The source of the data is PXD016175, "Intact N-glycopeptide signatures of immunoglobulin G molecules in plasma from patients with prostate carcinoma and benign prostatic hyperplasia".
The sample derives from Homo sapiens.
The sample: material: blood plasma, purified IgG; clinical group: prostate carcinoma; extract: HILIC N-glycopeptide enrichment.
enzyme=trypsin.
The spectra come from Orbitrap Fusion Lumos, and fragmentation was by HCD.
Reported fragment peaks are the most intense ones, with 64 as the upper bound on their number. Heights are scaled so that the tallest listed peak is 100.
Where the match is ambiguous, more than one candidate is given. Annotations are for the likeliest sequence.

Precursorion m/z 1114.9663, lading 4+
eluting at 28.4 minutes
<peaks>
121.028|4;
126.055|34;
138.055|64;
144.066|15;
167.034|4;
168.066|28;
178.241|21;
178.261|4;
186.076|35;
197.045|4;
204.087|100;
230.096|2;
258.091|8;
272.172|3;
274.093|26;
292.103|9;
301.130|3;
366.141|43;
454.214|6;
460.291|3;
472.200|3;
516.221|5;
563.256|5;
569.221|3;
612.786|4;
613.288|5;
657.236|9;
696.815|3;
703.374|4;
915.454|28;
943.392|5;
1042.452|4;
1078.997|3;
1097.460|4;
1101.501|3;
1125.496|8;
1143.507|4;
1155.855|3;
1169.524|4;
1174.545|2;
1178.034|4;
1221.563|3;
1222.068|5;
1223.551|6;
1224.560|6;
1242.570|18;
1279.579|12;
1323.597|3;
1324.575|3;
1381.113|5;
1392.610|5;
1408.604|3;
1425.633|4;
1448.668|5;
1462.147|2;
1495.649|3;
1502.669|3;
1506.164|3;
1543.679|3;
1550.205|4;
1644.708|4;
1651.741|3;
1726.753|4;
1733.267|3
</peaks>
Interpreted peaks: 460.291 is y4; 703.374 is y6; 915.454 is y8; 1174.545 is y10; 1408.604 is y12; 1495.649 is y13; 1042.452 is y18^2; 138.055 is HexNAc fragment; 144.066 is HexNAc fragment; 168.066 is HexNAc-2H2O; 186.076 is HexNAc-H2O; 204.087 is HexNAc; 274.093 is NeuAc-H2O; 292.103 is NeuAc; 366.141 is HexHexNAc; 657.236 is HexHexNAcNeuAc; 1178.034 is Y0^2; 1279.579 is Y1^2; 1381.113 is Y2^2; 1462.147 is Y3^2
Likeliest peptide: GLTFQQN(HexNAc5Hex4Fuc1NeuAc1)ASSM(ox)C(cam)VPDQDTAIR selected as M+1
Reliability: 90%
Other candidates: none in contention
Modifications: an N-glycan of composition HexNAc5Hex4Fuc1NeuAc1 on N7, oxidation on M11 and carbamidomethylation on C12
Elemental formula: C177H287N35O93S2
Calculated monoisotopic mass: 4454.8246 Da
Precursor neutral mass: 4455.836 Da (M+1 peak)
Stretches of unproven order: G1-T3, F4-A8, S10-M11, C12-V13, P14-D15, Q16-D17, T18-R21